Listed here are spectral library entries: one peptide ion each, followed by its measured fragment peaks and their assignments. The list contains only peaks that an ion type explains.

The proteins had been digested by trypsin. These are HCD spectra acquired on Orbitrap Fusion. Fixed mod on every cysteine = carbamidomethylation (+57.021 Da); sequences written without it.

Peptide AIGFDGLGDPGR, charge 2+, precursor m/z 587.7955
120.08 ... 56 (immonium F)
157.13 ... 64 (a2)
175.12 ... 25 (y1)
185.13 ... 23 (b2)
214.15 ... 7 (a3)
228.13 ... 14 (internal GLG)
242.15 ... 21 (b3)
286.14 ... 7 (internal DGL)
329.19 ... 100 (y3)
501.24 ... 22 (y5)
671.35 ... 30 (y7)
786.37 ... 31 (y8)
933.44 ... 7 (y9)
990.46 ... 49 (y10)
Match confidence: 99%

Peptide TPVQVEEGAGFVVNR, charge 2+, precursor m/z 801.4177
120.08 ... 6 (immonium F)
169.13 ... 10 (internal PV-CO)
171.11 ... 25 (a2)
175.12 ... 14 (y1)
197.13 ... 10 (internal PV)
199.11 ... 27 (b2)
200.14 ... 5 (internal VQ-CO)
228.13 ... 23 (internal VQ)
280.17 ... 13 (b3-H2O)
289.16 ... 15 (y2)
298.18 ... 32 (b3)
325.19 ... 27 (internal PVQ)
327.20 ... 6 (internal VQV)
357.18 ... 4 (internal QVE)
388.23 ... 17 (y3)
398.24 ... 4 (a4)
408.22 ... 4 (b4-H2O)
409.21 ... 7 (b4-NH3)
424.25 ... 10 (internal PVQV)
426.23 ... 49 (b4)
456.24 ... 3 (internal VQVE)
487.30 ... 13 (y4)
497.31 ... 11 (a5)
507.29 ... 7 (b5-H2O)
508.27 ... 4 (b5-NH3)
525.30 ... 26 (b5)
553.30 ... 5 (internal PVQVE)
634.37 ... 4 (y5)
636.34 ... 4 (b6-H2O)
643.83 ... 11 (y12-H2O++)
652.83 ... 6 (y12++)
654.34 ... 12 (b6)
691.39 ... 28 (y6)
702.37 ... 3 (y13++)
742.39 ... 7 (y14-NH3++)
750.89 ... 16 (y14++)
762.42 ... 14 (y7)
765.37 ... 3 (b7-H2O)
783.39 ... 9 (b7)
792.41 ... 9 (precursor-H2O++)
792.91 ... 12 (precursor-NH3++)
819.45 ... 55 (y8)
911.44 ... 4 (b9)
948.49 ... 46 (y9)
1059.52 ... 9 (y10-H2O)
1077.53 ... 100 (y10)
1176.60 ... 67 (y11)
1286.65 ... 6 (y12-H2O)
1287.64 ... 15 (y12-NH3)
1304.66 ... 49 (y12)
1403.73 ... 19 (y13)
Match confidence: 99%

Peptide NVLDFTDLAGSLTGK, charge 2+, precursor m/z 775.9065
120.08 ... 9 (immonium F)
129.10 ... 11 (y1-H2O)
130.09 ... 5 (y1-NH3)
147.11 ... 10 (y1)
185.17 ... 1 (internal VL-CO)
186.12 ... 100 (a2)
201.12 ... 3 (internal SL)
204.13 ... 7 (y2)
213.16 ... 2 (internal VL)
214.12 ... 56 (b2)
215.14 ... 3 (internal LT)
221.13 ... 2 (internal FT-CO)
229.12 ... 6 (internal LD)
249.12 ... 1 (internal FT)
263.10 ... 2 (internal DF)
305.18 ... 9 (y3)
309.19 ... 1 (b3-H2O)
310.18 ... 2 (b3-NH3)
327.20 ... 15 (b3)
328.18 ... 2 (internal VLD)
364.15 ... 2 (internal DFT)
418.27 ... 7 (y4)
442.23 ... 8 (b4)
477.23 ... 2 (internal LDFT)
505.30 ... 5 (y5)
544.31 ... 2 (y6-H2O)
546.29 ... 2 (y11-H2O++)
562.32 ... 22 (y6)
633.36 ... 16 (y7)
746.44 ... 13 (y8)
861.47 ... 17 (y9)
918.45 ... 2 (b8)
944.50 ... 2 (y10-H2O)
962.52 ... 21 (y10)
1109.58 ... 19 (y11)
1206.60 ... 3 (y12-H2O)
1224.61 ... 31 (y12)
1319.68 ... 2 (y13-H2O)
1337.69 ... 33 (y13)
Match confidence: 99%